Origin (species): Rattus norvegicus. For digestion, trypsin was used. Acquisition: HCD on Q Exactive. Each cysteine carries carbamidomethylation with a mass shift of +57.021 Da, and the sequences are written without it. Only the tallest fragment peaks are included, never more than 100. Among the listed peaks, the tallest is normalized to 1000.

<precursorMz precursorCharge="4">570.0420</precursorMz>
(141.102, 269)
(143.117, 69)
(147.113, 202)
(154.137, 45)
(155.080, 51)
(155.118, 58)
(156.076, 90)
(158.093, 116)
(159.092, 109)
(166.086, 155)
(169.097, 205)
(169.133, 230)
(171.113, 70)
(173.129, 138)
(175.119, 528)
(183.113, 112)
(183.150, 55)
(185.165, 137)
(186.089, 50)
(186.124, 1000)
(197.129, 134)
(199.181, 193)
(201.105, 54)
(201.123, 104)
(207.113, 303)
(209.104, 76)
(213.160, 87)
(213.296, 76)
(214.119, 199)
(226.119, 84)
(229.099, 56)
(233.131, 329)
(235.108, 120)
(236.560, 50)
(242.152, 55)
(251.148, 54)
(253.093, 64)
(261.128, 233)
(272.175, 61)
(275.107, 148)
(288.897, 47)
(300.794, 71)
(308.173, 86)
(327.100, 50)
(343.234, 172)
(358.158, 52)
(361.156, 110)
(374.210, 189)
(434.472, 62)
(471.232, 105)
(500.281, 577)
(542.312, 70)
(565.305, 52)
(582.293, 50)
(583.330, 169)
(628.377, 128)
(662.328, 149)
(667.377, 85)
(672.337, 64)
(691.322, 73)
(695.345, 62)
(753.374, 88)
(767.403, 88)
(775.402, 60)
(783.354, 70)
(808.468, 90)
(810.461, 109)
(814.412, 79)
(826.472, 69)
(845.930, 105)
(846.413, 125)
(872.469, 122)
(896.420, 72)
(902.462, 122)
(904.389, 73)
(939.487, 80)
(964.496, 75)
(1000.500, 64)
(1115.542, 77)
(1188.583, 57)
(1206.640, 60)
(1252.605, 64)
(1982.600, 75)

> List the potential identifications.
NVM[+15.9949]LLSTIHHDQPM[+15.9949]KPLDR - 99%

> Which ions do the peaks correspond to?
mz,ion
158.093,y1-NH3
175.119,y1
186.124,a2
214.119,b2
361.156,b3
374.210,int(M[+15.9949]LL)
500.281,y4
583.330,int(PM[+15.9949]KPL)
628.377,y5
695.345,y11^2
775.402,b7
808.468,y7-CH4SO
845.930,y14^2
872.469,y7
902.462,y15^2
1115.542,y9
1252.605,y10